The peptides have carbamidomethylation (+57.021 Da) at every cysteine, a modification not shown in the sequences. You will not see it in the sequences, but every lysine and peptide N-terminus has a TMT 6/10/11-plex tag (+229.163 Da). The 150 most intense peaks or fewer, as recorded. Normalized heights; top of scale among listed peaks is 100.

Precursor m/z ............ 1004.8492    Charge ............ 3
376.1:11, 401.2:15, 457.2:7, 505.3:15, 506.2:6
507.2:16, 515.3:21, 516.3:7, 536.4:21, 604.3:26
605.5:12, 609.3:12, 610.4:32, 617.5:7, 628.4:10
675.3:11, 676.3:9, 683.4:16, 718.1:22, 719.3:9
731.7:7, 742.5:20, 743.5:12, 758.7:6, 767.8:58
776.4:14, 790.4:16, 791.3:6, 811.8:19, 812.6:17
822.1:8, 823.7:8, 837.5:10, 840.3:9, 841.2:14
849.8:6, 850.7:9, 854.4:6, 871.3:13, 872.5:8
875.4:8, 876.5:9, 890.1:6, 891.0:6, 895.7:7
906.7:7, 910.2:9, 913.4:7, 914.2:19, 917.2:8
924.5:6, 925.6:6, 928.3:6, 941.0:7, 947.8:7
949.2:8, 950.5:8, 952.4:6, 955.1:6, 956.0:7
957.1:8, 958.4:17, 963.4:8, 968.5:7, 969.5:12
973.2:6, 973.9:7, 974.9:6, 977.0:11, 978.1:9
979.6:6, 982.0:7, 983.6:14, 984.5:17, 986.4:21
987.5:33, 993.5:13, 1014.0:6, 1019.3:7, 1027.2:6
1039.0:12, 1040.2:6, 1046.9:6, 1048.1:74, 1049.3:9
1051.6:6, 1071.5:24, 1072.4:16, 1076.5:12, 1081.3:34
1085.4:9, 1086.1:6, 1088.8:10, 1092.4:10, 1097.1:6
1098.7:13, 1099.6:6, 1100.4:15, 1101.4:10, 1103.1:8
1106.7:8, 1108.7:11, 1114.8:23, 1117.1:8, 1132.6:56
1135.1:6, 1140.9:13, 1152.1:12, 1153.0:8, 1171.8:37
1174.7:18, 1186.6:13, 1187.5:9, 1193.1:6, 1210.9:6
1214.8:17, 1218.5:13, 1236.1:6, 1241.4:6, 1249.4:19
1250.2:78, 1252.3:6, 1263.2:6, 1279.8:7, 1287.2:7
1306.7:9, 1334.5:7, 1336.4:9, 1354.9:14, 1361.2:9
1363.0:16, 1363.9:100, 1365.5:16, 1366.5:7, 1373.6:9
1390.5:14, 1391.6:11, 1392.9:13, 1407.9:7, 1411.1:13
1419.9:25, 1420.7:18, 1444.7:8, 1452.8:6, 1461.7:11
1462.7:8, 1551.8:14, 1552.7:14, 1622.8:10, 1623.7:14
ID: NYPDAPAIFFSVAGM(ox)SIDENLNLLR
Reliability: 0.99
Modified residues: oxidation on M15
Elemental formula: C133[13C]4H211N32[15N]O41S
Precursor mass error: -0.3 ppm
Bond coverage: 18 of 24
Protein match: Dihydroorotate dehydrogenase (fumarate) (URA1, P28272)
Position in protein: 92-116
Species: Saccharomyces cerevisiae
Precursor neutral mass: 3011.526 Da
Peak annotations:
610.4,y5-H2O
604.3,b3
1419.9,b24²⁺
1071.5,b8 or b18²⁺
986.4,y8
515.3,y4
742.5,y6
811.8,b13²⁺
914.2,b15²⁺
958.4,b7
1365.5,b10
790.4,b5
507.2,b2
401.2,y3
1551.8,b12
1390.5,y12
776.4,b12²⁺
1552.7,b12 isotope
1218.5,b9
871.3,y7
1186.6,y10
743.5,y6 isotope
605.5,b3 isotope
1391.6,y12 isotope
1461.7,y13
1622.8,b13
628.4,y5
840.3,b14²⁺
1306.7,b22²⁺
1187.5,y10 isotope
1462.7,y13 isotope
872.5,y7 isotope
1366.5,b10 isotope
968.5,y8-H2O
516.3,y4 isotope
1014.0,b17²⁺
1193.1,b20²⁺
1452.8,b11
854.4,y7-NH3
791.3,b5 isotope

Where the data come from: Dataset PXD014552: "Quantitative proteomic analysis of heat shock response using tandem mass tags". Biological source: Saccharomyces cerevisiae. Expect fragment mass errors of up to 0.5 m/z.